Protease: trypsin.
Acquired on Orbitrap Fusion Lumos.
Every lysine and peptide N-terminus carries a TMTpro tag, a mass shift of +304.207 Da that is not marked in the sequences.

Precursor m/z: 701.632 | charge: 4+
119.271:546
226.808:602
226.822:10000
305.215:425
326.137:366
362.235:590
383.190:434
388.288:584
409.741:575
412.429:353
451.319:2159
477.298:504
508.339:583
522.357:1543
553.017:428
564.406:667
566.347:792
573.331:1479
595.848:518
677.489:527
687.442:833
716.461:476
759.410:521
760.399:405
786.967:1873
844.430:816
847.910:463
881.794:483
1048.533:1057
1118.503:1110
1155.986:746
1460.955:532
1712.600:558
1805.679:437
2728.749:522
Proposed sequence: GPNWEDDLGGEFDKLAK
Posterior probability: 0.90
Molecular formula: C108[13C]21H198N24[15N]6O38
Calculated mass: 2802.5010 Da
Explained intensity: 28%
Cleavages seen: 7 of 16
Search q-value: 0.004
Measured neutral mass: 2802.499 Da
Peak identities: 305.215 -> tag ion, 362.235 -> b1, 451.319 -> y1, 522.357 -> y2, 573.331 -> b3, 759.410 -> b4, 786.967 -> y9^2, 1118.503 -> b7